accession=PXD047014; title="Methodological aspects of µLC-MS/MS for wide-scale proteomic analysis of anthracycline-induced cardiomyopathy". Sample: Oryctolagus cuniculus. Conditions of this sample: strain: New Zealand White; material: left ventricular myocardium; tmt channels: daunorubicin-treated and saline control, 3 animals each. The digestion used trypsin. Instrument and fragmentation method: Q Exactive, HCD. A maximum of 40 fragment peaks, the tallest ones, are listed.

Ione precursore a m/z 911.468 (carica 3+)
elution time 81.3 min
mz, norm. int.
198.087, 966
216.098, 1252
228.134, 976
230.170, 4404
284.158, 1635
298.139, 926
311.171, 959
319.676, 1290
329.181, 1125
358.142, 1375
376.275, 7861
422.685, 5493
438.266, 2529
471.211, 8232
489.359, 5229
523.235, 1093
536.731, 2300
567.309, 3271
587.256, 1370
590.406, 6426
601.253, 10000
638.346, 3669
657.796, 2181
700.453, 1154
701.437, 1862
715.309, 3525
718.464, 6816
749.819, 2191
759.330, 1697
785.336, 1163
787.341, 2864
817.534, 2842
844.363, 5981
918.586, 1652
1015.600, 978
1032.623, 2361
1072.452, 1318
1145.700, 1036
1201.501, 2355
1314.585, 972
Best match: [+229.1629]-AHEAC[+45.9877]GPMEIDSALNTVQTLK[+229.1629], probability 99%
Modifications: a TMT 6/10/11-plex tag on the N-terminus, methylthio (MMTS) blocking on C5 and a TMT 6/10/11-plex tag on K21 | Chemical formula: C110[13C]8H196N28[15N]2O37S3 | Share of listed intensity explained: 96% | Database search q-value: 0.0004 | Source protein: Talin 2 (TLN2, G1T4P7) | Neutral mass: 2731.382 Da | Stretches of unproven order: A1-H2, S12-A13
What each peak is:
b9^2+: 601.253
b7^2+: 471.211
y1: 376.275
y4: 718.464
y3: 590.406
b6: 844.363
b6^2+: 422.685
y2: 489.359
tag ion: 230.170
b4: 638.346
b11^2+: 715.309
b3: 567.309
b5: 787.341
y5: 817.534
b2: 438.266
y7: 1032.623
b9: 1201.501
b8^2+: 536.731
b12-18^2+: 749.819
b10^2+: 657.796
y4-17: 701.437
y6: 918.586
b3^2+: 284.158
internal-PME: 358.142
b8: 1072.452
b4^2+: 319.676
internal-NT: 216.098
b13-18^2+: 785.336
y4-18: 700.453
internal-LNT: 329.181
y8: 1145.700
y7-17: 1015.600
internal-LN: 228.134
b10: 1314.585
internal-NT-18: 198.087
internal-LNT-18: 311.171